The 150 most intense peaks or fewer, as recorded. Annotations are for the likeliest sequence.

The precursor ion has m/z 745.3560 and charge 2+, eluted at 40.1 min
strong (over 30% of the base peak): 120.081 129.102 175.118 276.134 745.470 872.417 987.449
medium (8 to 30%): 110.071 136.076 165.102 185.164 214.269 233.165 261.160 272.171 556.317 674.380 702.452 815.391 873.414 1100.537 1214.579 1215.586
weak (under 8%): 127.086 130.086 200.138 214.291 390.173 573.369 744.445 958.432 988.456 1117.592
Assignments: y1 +R 175.118 | y2 +P 272.171 | y5 +ANV 556.317 | y8 +GSD 815.391 | y9 +G 872.417 | y10 +D 987.449 | y11 +L 1100.537 | y12 +N 1214.579 | b2 +FQ 276.134 | b3 +N 390.173 | F immonium 120.081 | y9 13C 873.414 | y10 13C 988.456 | y12 13C 1215.586
Best hit: FQNLDGGSDANVPR (very high, 99%)
Mods: none
Mass error: +1.2 ppm
Share of listed intensity explained: 54%
Bond coverage: 8 of 13
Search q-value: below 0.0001
Species: Dreissena polymorpha
Stretches of unproven order: F1-Q2, G7-D9, A10-V12

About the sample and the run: Material from Dreissena polymorpha was analysed. The proteins underwent trypsin digestion. MS/MS acquired on Q Exactive HF.